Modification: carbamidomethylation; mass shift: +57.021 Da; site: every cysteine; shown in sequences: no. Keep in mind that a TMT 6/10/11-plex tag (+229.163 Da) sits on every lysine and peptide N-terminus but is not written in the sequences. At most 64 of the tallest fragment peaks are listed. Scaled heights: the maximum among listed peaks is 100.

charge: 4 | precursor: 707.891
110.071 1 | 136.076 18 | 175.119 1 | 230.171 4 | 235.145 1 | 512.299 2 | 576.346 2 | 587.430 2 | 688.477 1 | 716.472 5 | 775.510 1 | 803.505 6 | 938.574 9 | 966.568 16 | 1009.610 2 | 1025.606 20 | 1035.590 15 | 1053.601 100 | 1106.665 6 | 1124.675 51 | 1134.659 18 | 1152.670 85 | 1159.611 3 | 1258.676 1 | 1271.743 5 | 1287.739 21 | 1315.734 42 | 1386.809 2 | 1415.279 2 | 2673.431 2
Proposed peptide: QYKSQFEAQKIWYEHR
Conf.: tentative
Precursor neutral mass: 2827.535 Da
Assigned peaks: 175.119 [y(1)], 110.071 [immonium H], 136.076 [immonium Y], 230.171 [cleaved tag]

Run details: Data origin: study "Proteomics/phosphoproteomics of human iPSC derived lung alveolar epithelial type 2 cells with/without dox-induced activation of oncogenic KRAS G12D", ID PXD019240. Source organism: Homo sapiens. Conditions of this sample: strain: iPSC line with NKX2-1 GFP and SFTPC tdTomato reporters; material: iPSC-derived alveolar epithelial type 2 cells; genotype: doxycycline-inducible KRAS G12D in AAVS1; extract: whole proteome; tmt mix: doxycycline vs vehicle. The protease here was trypsin. Tandem mass spectra were obtained on Q Exactive HF-X. Multiply charged fragments may be listed at their singly charged m/z, since the data were charge-deconvoluted.